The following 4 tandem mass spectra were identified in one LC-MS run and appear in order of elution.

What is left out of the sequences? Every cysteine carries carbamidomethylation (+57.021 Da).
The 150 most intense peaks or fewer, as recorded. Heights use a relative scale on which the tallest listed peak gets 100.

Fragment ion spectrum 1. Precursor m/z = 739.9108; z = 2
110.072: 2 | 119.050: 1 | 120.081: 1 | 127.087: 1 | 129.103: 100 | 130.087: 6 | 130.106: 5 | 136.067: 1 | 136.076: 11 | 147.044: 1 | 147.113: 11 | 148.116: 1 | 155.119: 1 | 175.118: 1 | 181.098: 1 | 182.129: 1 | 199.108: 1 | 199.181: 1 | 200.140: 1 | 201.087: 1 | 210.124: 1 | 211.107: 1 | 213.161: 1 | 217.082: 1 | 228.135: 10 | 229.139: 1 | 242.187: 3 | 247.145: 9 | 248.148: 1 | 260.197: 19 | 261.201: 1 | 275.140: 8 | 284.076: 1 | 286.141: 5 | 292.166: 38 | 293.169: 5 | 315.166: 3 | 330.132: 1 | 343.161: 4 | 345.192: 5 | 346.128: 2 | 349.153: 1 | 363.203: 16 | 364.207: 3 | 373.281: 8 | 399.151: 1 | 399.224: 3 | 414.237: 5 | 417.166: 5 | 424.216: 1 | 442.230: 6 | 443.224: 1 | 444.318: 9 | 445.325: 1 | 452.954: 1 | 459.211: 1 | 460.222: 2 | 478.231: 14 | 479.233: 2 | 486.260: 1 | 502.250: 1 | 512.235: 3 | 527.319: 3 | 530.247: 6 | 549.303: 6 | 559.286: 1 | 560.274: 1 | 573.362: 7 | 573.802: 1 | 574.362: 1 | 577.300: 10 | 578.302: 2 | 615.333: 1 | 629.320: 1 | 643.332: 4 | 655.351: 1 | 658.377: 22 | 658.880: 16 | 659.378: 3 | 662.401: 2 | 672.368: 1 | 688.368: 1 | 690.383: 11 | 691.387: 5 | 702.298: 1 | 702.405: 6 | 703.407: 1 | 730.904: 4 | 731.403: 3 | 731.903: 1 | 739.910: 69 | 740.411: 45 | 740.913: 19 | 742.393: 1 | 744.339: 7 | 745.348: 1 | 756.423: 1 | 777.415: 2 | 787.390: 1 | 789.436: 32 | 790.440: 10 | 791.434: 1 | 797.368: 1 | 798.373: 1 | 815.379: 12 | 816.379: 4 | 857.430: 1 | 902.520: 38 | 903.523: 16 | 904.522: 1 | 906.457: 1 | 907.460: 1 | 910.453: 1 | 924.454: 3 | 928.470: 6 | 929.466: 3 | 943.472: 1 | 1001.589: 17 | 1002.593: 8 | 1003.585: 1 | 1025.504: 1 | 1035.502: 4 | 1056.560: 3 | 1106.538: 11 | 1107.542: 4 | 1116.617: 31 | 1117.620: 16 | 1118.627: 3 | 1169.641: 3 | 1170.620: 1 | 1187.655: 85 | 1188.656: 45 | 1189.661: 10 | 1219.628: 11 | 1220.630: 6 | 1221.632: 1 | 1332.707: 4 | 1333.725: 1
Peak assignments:
147.113: y1 +K
260.197: y2 +L
373.281: y3 +I
444.318: y4 +A
573.362: y5 +E
702.405: y6 +E
789.436: y7 +S
902.520: y8 +L
1001.589: y9 +V
1116.617: y10 +D
1187.655: y11 +A
658.377: y12^2+ +K
292.166: b2 +YK
363.203: b3 +A
478.231: b4 +D
577.300: b5 +V
690.383: b6 +L
777.415: b7 +S
906.457: b8 +E
1035.502: b9 +E
1106.538: b10 +A
1219.628: b11 +I
1332.707: b12 +L
129.103: y1-H2O
130.087: y1-NH3
242.187: y2-H2O
1169.641: y11-H2O
1170.620: y11-NH3
275.140: b2-NH3
345.192: b3-H2O
460.222: b4-H2O
559.286: b5-H2O
560.274: b5-NH3
672.368: b6-H2O
549.303: a5
730.904: precursor-H2O^2+
739.910: precursor^2+
200.140: internal KA
201.087: internal EA
213.161: internal VL
217.082: internal SE
286.141: internal ADV
315.166: internal KAD
330.132: internal EEA
346.128: internal SEE
399.224: internal ADVL
414.237: internal KADV
417.166: internal SEEA
459.211: internal LSEE
136.076: Imm-Y
130.106: y1-H2O iso1
148.116: y1 iso1
261.201: y2 iso1
293.169: b2 iso1
364.207: b3 iso1
445.325: y4 iso1
479.233: b4 iso1
574.362: y5 iso1
578.302: b5 iso1
658.880: y12^2+ iso1
659.378: y12^2+ iso2
691.387: b6 iso1
703.407: y6 iso1
731.403: precursor-H2O^2+ iso1
731.903: precursor-H2O^2+ iso2
740.411: precursor^2+ iso1
740.913: precursor^2+ iso2
790.440: y7 iso1
903.523: y8 iso1
904.522: y8 iso2
1002.593: y9 iso1
1107.542: b10 iso1
1117.620: y10 iso1
1118.627: y10 iso2
1188.656: y11 iso1
1189.661: y11 iso2
1220.630: b11 iso1
1221.632: b11 iso2
ID: YKADVLSEEAILK
Assignment confidence: 0.99

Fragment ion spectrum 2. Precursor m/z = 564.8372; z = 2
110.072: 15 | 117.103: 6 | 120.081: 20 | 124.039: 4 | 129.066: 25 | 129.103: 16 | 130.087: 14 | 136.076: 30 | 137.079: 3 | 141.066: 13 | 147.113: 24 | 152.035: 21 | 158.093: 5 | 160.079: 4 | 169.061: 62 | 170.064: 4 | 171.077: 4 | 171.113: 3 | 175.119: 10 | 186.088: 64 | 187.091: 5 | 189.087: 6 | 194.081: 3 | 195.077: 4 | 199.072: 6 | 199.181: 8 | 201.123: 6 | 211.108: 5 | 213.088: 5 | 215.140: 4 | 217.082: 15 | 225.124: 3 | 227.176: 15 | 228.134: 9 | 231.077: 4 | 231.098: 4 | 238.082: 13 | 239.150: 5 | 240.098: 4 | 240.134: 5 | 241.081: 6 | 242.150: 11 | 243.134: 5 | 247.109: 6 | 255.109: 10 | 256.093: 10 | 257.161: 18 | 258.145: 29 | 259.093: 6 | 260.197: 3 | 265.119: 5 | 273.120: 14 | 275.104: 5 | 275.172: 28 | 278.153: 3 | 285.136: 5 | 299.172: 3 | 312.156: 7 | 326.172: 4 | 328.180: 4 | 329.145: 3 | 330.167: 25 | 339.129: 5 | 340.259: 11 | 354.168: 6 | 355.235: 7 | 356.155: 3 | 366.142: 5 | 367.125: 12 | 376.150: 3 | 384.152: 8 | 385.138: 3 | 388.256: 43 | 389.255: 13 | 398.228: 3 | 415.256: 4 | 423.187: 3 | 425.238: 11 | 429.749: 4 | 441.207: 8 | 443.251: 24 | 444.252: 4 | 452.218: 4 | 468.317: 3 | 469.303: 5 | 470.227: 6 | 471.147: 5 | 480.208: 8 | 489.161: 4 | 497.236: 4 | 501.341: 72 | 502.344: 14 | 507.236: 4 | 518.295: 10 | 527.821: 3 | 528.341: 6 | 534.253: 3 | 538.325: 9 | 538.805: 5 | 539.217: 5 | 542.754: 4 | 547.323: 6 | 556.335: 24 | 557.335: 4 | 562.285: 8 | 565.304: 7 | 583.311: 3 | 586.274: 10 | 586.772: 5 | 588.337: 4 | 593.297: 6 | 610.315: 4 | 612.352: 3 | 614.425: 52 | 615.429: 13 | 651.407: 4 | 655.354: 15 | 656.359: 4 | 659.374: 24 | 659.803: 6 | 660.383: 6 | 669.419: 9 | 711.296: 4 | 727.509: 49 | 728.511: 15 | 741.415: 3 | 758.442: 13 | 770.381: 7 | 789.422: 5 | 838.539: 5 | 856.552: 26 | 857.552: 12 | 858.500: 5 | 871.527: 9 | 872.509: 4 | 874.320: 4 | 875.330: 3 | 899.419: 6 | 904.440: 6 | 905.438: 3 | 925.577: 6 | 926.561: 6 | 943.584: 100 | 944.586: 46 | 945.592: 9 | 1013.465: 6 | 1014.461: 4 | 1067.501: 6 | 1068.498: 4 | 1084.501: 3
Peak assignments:
147.113: y1 +K
275.172: y2 +Q
388.256: y3 +L
501.341: y4 +L
614.425: y5 +I
727.509: y6 +L
856.552: y7 +E
943.584: y8 +S
186.088: b2 +GQ
273.120: b3 +S
741.415: b7
129.103: y1-H2O
130.087: y1-NH3
257.161: y2-H2O
258.145: y2-NH3
838.539: y7-H2O
925.577: y8-H2O
926.561: y8-NH3
169.061: b2-NH3
255.109: b3-H2O
256.093: b3-NH3
384.152: b4-H2O
385.138: b4-NH3
497.236: b5-H2O
610.315: b6-H2O
158.093: a2
189.087: internal SE-CO
199.072: internal SE-H2O
199.181: internal LI-CO
215.140: internal EL-CO
217.082: internal SE
225.124: internal EL-H2O
227.176: internal LI
242.150: internal LQ
243.134: internal EL
312.156: internal SEL-H2O
330.167: internal SEL
340.259: internal LIL
355.235: internal LLQ
443.251: internal SELI
468.317: internal ILLQ
469.303: internal ELIL
170.064: b2-NH3 iso1
187.091: b2 iso1
444.252: internal SELI iso1
502.344: y4 iso1
615.429: y5 iso1
728.511: y6 iso1
857.552: y7 iso1
944.586: y8 iso1
945.592: y8 iso2
ID: GQSELILLQK
Assignment confidence: 0.99

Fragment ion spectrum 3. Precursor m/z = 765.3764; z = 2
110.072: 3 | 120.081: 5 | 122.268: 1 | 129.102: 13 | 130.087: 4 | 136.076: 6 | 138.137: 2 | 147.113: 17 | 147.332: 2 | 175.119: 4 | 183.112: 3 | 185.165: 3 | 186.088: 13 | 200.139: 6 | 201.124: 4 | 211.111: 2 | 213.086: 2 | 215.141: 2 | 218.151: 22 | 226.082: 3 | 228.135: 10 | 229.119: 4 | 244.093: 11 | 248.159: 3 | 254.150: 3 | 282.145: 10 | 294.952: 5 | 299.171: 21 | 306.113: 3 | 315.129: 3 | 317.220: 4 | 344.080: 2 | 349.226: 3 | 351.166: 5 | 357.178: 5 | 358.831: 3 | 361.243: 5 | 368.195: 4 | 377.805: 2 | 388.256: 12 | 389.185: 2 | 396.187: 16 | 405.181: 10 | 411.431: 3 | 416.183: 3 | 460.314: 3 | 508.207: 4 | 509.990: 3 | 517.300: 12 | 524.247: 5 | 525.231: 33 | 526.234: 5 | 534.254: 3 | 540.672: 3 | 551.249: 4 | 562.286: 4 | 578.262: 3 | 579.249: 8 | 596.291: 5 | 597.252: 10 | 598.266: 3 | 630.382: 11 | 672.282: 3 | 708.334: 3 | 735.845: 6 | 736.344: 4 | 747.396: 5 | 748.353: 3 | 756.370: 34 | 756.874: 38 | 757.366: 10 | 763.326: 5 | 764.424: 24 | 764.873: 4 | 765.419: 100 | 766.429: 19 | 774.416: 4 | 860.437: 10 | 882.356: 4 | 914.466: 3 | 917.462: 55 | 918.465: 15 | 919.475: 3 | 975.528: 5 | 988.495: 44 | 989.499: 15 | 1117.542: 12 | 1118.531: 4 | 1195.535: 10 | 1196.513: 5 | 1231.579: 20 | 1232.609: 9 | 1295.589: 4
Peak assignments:
147.113: y1 +K
218.151: y2 +A
317.220: y3 +V
388.256: y4 +A
517.300: y5 +E
630.382: y6 +L
860.437: y8 +DD
917.462: y9 +G
988.495: y10 +A
1117.542: y11 +E
1231.579: y12 +N
186.088: b2 +QG
299.171: b3 +L
129.102: y1-H2O
130.087: y1-NH3
200.139: y2-H2O
201.124: y2-NH3
282.145: b3-NH3
396.187: b4-NH3
524.247: b5-H2O
525.231: b5-NH3
882.356: b9-H2O
1195.535: b12-H2O
1196.513: b12-NH3
1295.589: b13-NH3
756.370: precursor-H2O^2+
226.082: internal NE-H2O
228.135: internal LN
229.119: internal DL
244.093: internal NE
315.129: internal NEA
357.178: internal LNE
526.234: b5-NH3 iso1
756.874: precursor-H2O^2+ iso1
918.465: y9 iso1
919.475: y9 iso2
989.499: y10 iso1
ID: QGLNEAGDDLEAVAK
Assignment confidence: 0.99

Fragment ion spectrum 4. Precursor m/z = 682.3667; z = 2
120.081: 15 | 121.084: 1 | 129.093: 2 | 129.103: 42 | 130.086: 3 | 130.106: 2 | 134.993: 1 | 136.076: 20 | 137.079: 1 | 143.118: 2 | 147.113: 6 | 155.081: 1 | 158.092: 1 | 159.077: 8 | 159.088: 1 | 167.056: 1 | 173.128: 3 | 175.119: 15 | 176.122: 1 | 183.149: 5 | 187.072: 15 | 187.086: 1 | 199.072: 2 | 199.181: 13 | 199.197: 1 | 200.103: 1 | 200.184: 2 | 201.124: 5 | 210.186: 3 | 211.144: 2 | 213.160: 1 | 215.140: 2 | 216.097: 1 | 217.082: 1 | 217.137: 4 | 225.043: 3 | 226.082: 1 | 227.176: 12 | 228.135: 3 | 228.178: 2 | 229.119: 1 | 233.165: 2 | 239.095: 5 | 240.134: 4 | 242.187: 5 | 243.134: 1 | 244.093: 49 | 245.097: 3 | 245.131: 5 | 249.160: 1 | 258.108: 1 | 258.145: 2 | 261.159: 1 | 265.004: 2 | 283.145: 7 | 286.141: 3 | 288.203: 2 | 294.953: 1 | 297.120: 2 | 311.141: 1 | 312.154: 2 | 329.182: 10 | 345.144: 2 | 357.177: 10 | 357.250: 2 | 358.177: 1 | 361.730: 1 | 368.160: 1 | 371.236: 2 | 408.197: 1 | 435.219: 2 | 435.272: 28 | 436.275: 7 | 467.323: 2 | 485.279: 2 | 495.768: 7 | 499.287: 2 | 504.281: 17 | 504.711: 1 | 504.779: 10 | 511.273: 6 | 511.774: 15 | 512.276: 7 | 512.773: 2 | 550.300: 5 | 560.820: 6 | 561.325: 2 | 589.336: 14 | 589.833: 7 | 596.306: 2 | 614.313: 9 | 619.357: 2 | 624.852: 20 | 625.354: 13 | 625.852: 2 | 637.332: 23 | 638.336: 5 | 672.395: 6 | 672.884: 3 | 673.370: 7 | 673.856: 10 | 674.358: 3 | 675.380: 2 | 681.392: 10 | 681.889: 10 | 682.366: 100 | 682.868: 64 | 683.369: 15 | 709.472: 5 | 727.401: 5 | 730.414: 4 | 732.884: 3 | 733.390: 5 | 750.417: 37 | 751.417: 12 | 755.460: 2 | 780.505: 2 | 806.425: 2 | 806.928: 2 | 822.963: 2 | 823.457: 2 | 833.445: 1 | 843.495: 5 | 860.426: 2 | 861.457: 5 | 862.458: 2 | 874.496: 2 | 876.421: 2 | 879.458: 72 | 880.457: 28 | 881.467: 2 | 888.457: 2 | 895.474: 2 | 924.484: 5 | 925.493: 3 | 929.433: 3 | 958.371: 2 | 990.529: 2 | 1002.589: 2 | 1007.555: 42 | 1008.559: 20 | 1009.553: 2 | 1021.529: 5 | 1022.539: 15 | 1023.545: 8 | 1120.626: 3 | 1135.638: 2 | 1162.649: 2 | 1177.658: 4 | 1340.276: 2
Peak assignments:
175.119: y1 +R
288.203: y2 +L
435.272: y3 +F
550.300: y4 +D
637.332: y5 +S
750.417: y6 +L
879.458: y7 +E
1007.555: y8 +K
504.281: y8^2+
560.820: y9^2+ +L
1177.658: y10 +G
589.336: y10^2+
624.852: y11^2+ +A
187.072: b2 +DA
244.093: b3 +G
357.177: b4 +L
614.313: b6 +KE
727.401: b7 +L
158.092: y1-NH3
733.390: y6-NH3
990.529: y8-NH3
495.768: y8-NH3^2+
226.082: b3-H2O
596.306: b6-H2O
159.077: a2
216.097: a3
329.182: a4
673.856: precursor-NH3^2+
682.366: precursor^2+
173.128: internal LS-CO
201.124: internal LS
215.140: internal EL-CO
233.165: internal FL-CO
240.134: internal KE-H2O
242.187: internal LK
243.134: internal EL
258.145: internal KE
261.159: internal FL
120.081: Imm-F
121.084: Imm-F iso1
176.122: y1 iso1
245.097: b3 iso1
358.177: b4 iso1
436.275: y3 iso1
504.779: y8^2+ iso1
561.325: y9^2+ iso1
589.833: y10^2+ iso1
625.354: y11^2+ iso1
625.852: y11^2+ iso2
638.336: y5 iso1
674.358: precursor-NH3^2+ iso1
682.868: precursor^2+ iso1
683.369: precursor^2+ iso2
751.417: y6 iso1
880.457: y7 iso1
881.467: y7 iso2
1008.559: y8 iso1
ID: DAGLKELSDFLR
Assignment confidence: 0.99

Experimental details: The sample was taken from Homo sapiens. The fragments were produced by HCD.